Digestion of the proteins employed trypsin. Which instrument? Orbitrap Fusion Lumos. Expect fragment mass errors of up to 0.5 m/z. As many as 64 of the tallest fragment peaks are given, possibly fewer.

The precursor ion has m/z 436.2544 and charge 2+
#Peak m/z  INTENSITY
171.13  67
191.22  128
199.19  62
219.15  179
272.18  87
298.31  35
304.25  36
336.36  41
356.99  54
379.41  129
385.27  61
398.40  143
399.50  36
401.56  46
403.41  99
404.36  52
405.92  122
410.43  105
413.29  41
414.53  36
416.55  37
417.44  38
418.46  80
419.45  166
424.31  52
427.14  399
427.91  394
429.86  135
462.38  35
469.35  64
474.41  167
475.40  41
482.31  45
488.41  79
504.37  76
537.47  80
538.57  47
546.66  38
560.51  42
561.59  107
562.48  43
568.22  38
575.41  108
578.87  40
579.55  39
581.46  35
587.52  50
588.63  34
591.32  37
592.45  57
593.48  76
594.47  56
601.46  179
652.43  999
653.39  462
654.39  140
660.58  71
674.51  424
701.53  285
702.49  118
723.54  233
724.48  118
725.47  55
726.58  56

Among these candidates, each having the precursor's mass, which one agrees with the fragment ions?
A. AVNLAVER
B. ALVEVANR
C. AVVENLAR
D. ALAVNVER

A fits best. Counting the matched b and y ions gives 9 for A, 2 for B, 3 for C and 4 for D.

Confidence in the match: 0.95
Marked peaks:
m/z 304.25: y2
m/z 403.41: y3
m/z 474.41: y4
m/z 587.52: y5
m/z 701.53: y6
m/z 171.13: b2
m/z 398.40: b4
m/z 469.35: b5
m/z 427.14: precursor-H2O(2+)
m/z 399.50: b4 13C
m/z 475.40: y4 13C
m/z 702.49: y6 13C